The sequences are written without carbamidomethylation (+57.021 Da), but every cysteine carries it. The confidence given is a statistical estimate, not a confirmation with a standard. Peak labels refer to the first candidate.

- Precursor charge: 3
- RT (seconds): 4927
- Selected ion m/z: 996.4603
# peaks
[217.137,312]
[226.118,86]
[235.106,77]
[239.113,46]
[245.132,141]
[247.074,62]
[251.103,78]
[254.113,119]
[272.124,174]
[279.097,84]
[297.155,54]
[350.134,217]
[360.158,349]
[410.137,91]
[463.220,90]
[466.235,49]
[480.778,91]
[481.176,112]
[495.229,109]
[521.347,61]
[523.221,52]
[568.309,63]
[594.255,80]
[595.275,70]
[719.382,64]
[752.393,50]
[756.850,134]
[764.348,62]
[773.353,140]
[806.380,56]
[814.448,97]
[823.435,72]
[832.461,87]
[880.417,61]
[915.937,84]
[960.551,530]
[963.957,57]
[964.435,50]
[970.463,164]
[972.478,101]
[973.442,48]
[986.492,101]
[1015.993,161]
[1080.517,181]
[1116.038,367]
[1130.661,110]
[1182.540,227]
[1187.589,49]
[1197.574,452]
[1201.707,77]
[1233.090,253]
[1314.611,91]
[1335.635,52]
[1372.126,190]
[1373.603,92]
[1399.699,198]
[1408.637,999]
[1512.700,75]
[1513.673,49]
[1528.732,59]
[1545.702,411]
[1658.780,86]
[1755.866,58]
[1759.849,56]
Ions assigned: 217.137 a2, 235.106 int. YA, 245.132 b2, 247.074 int. MD, 251.103 int. DY-CO, 279.097 int. DY, 350.134 int. DYA, 360.158 b3, 410.137 int. MDY, 481.176 int. MDYA, 495.229 a4, 523.221 b4, 594.255 b5, 764.348 y12-H2O²⁺, 773.353 y12²⁺, 880.417 y14²⁺, 915.937 y15²⁺, 963.957 y16-NH3²⁺, 970.463 y7, 972.478 y16²⁺, 1015.993 y17²⁺, 1080.517 y18²⁺, 1116.038 y19²⁺, 1182.540 y9, 1197.574 y20²⁺, 1233.090 y21²⁺, 1314.611 y22²⁺, 1372.126 y23²⁺, 1408.637 y11, 1545.702 y12, 1658.780 y13
Sequence: LMDYAYAESLATIHPEPDNYEEFIR
P(correct): 99%
Chemical formula: C135H195N31O44S; Explained intensity: 66%; Backbone bonds with an ion: 15 of 24; Observed mass: 2986.359 Da

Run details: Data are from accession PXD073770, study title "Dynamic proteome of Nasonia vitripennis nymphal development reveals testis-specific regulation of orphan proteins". Derived from Nasonia vitripennis. The proteins underwent trypsin digestion. The instrument in this experiment was Q Exactive HF.